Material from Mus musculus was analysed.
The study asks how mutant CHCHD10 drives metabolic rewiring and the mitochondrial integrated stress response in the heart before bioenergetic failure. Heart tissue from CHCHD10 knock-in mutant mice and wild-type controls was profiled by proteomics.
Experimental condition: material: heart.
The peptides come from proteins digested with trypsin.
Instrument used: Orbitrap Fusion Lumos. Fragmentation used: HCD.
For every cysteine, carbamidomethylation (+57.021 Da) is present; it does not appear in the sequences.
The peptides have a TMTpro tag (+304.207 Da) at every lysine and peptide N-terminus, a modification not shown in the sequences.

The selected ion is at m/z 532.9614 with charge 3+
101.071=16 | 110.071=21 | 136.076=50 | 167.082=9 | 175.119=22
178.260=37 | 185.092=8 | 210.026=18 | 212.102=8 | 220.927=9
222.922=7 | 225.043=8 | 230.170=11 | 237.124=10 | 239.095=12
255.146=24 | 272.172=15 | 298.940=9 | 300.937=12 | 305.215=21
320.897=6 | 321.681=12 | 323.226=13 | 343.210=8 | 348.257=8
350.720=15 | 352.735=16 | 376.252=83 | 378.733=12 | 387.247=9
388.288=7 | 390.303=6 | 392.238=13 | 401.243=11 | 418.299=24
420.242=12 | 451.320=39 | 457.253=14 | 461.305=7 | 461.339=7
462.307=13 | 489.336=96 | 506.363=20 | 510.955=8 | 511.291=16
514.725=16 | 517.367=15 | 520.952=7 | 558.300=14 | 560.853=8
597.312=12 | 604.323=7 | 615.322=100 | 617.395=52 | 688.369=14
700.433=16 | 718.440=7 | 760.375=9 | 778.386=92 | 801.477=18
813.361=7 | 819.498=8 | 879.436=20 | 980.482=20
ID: ALQTTYGTNAPR
ID confidence: 0.99
Not ruled out: -
Modified residues: only the fixed ones
Molecular formula: C63[13C]7H114N18[15N]2O22
Error: +2.0 ppm
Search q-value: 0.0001
Protein match: Aflatoxin B1 aldehyde reductase member 2 (Akr7a2, Q8CG76)
Protein positions: 287-298
Neutral mass: 1595.862 Da
What each peak is:
101.071=16 imm(Q) | 110.071=21 n/a | 136.076=50 imm(Y) | 167.082=9 n/a | 175.119=22 y1
178.260=37 n/a | 185.092=8 n/a | 210.026=18 n/a | 212.102=8 n/a | 220.927=9 n/a
222.922=7 n/a | 225.043=8 n/a | 230.170=11 n/a | 237.124=10 n/a | 239.095=12 n/a
255.146=24 y2-NH3 | 272.172=15 y2 | 298.940=9 n/a | 300.937=12 n/a | 305.215=21 whole tag
320.897=6 n/a | 321.681=12 n/a | 323.226=13 n/a | 343.210=8 y3 | 348.257=8 a1
350.720=15 n/a | 352.735=16 n/a | 376.252=83 b1 | 378.733=12 n/a | 387.247=9 n/a
388.288=7 n/a | 390.303=6 n/a | 392.238=13 n/a | 401.243=11 n/a | 418.299=24 n/a
420.242=12 n/a | 451.320=39 n/a | 457.253=14 y4 | 461.305=7 n/a | 461.339=7 a2
462.307=13 n/a | 489.336=96 b2 | 506.363=20 n/a | 510.955=8 n/a | 511.291=16 n/a
514.725=16 n/a | 517.367=15 n/a | 520.952=7 n/a | 558.300=14 y5 | 560.853=8 n/a
597.312=12 y6-H2O | 604.323=7 n/a | 615.322=100 y6 | 617.395=52 b3 | 688.369=14 n/a
700.433=16 b4-H2O | 718.440=7 b4 | 760.375=9 y7-H2O | 778.386=92 y7 | 801.477=18 b5-H2O
813.361=7 n/a | 819.498=8 b5 | 879.436=20 y8 | 980.482=20 y9